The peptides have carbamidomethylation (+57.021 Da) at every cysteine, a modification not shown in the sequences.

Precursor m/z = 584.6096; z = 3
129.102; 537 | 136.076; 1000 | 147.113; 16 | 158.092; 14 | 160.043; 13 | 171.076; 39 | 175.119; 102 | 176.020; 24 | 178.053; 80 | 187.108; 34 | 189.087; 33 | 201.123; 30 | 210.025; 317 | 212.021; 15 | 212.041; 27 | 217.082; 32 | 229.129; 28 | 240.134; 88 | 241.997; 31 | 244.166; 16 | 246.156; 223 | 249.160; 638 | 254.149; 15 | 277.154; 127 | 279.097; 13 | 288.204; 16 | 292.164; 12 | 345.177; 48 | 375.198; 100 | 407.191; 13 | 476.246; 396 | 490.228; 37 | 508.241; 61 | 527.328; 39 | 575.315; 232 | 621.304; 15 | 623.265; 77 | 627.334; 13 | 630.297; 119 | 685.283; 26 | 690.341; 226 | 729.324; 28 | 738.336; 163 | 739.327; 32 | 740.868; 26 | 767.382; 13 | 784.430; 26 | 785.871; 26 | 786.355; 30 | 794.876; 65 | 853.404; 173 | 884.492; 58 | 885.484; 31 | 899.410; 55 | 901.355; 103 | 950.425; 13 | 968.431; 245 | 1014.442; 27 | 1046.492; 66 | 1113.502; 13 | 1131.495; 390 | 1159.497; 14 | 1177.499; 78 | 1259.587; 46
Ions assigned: 175.119 is y(1), 246.156 is y(2), 375.198 is y(3), 476.246 is y(4), 575.315 is y(5), 690.341 is y(6), 853.404 is y(7), 968.431 is y(8), 1131.495 is y(9), 1259.587 is y(10), 630.297 is y(10)^2+, 738.336 is y(12)^2+, 794.876 is y(13)^2+, 277.154 is b(2), 899.410 is b(7), 1177.499 is b(9), 158.092 is y(1)-NH3, 229.129 is y(2)-NH3, 950.425 is y(8)-H2O, 729.324 is y(12)-H2O^2+, 785.871 is y(13)-H2O^2+, 1159.497 is b(9)-H2O, 249.160 is a(2), 189.087 is internal SE-CO, 201.123 is internal LS, 217.082 is internal SE, 279.097 is internal YD, 292.164 is internal KY, 345.177 is internal SEK, 407.191 is internal KYD, 508.241 is internal SEKY, 136.076 is Y immonium
Candidates, best first:
#1 YLSEKYDYDVTEAR (firm)
Mass error: +1.1 ppm
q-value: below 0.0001
Protein match: Eukaryotic translation elongation factor 2 (eEF2, P13060)
Protein positions: 620-633
Organism: Drosophila melanogaster
Observed mass: 1750.807 Da

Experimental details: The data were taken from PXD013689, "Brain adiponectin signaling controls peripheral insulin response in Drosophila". The sample was obtained from Drosophila melanogaster. Experimental condition: material: whole larvae lysate; extract: anti-Myc immunoprecipitation. The digest was prepared with trypsin. The mass spectrometer was Q Exactive.